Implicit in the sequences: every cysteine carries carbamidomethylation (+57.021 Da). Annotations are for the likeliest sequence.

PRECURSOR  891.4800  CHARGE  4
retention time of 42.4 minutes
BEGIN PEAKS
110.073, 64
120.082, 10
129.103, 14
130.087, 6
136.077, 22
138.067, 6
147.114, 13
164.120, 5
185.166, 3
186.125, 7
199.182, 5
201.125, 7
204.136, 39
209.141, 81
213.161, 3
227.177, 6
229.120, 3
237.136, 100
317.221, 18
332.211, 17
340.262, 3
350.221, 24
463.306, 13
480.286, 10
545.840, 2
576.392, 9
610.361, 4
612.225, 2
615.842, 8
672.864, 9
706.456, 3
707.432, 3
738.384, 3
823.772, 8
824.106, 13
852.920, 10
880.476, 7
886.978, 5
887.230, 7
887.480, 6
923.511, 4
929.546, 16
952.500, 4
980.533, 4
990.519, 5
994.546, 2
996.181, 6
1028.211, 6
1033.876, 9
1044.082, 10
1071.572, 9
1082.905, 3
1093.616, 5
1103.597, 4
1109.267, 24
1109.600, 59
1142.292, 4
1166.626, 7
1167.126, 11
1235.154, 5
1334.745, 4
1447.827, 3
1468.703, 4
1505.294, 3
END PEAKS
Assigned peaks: 147.114 y1, 204.136 y2, 317.221 y3, 480.286 y4, 706.456 y6, 545.840 y9(2+), 610.361 y10(2+), 1334.745 y11, 1447.827 y12, 929.546 y16(2+), 1044.082 y19(2+), 1109.600 y20(2+), 1166.626 y21(2+), 1235.154 y22(2+), 823.772 y22(3+), 880.476 y24(3+), 952.500 y26(3+), 996.181 y27(3+), 1033.876 y28(3+), 1071.572 y29(3+), 1109.267 y30(3+), 1142.292 y31(3+), 237.136 b2, 350.221 b3, 463.306 b4, 576.392 b5, 707.432 b6, 923.511 b8, 980.533 b9, 1093.616 b10, 615.842 b11(2+), 672.864 b12(2+), 738.384 b13(2+), 852.920 b16(2+), 990.519 b27(3+), 1028.211 b28(3+), 129.103 y1-H2O, 130.087 y1-NH3, 186.125 y2-H2O, 332.211 b3-H2O, 209.141 a2, 886.978 precursor-NH3(4+), 185.166 int VI-CO, 199.182 int II-CO, 201.125 int TV, 213.161 int VI, 227.177 int II, 229.120 int ID, 340.262 int IIL, 110.073 Imm-H, 136.077 Imm-Y, 824.106 y22(3+)+i, 887.230 precursor-NH3(4+)+i, 887.480 precursor-NH3(4+)+2i, 1167.126 y21(2+)+i
Call: HVIILMTDGLHNMGGDPITVIDEIRDLLYIGK with an M+1 precursor
Chance of being right: 0.90
Theoretical neutral mass: 3560.8735 Da | Matched intensity: 95% | Backbone bonds with an ion: 23 of 31 | Protein match: Complement factor B (CFB, P00751) | Species: Homo sapiens

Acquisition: The sample was prepared from Homo sapiens. Enzymatic digestion was performed using trypsin. Fragmented using HCD.